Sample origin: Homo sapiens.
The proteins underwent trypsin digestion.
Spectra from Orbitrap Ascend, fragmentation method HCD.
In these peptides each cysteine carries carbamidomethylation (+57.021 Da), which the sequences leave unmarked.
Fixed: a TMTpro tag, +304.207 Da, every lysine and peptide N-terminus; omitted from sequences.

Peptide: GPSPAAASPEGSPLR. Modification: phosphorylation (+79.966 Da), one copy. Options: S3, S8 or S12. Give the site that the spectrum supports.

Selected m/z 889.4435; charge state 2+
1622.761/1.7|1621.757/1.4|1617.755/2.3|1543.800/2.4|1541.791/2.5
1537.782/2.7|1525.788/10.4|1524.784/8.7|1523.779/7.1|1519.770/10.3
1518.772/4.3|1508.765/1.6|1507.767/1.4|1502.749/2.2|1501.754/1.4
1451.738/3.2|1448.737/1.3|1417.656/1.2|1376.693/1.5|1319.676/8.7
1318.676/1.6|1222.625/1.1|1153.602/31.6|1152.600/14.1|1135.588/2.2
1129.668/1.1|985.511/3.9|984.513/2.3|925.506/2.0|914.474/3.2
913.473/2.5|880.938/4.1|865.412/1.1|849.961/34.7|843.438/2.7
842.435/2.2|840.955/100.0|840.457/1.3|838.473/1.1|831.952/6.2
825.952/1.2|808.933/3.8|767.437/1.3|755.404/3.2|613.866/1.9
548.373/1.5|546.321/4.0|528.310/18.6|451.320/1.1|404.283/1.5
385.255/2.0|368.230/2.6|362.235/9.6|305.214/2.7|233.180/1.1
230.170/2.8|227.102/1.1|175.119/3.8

The assignment to S3 agrees with y9 at 913.473, y10 at 984.513 and y12 at 1152.600, while the assignment to S8 does not. Fits S3, not S12: y7 at 755.404, y9 at 913.473 and y12 at 1152.600. Position of the modification: S3. Written out: GPS(+79.97)PAAASPEGSPLR.

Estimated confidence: secure
Ions assigned:
mz,ion
175.12,y1
305.21,intact tag
362.24,b1
368.23,y3-NH3
385.26,y3
528.31,b3-H3PO4
755.40,y7
767.44,b6-H3PO4
838.47,b7-H3PO4
840.46,parent-H3PO4++
842.44,y8
865.41,b6
880.94,parent-NH3++
913.47,y9
925.51,b8-H3PO4
984.51,y10
1152.60,y12
1318.68,y14-H3PO4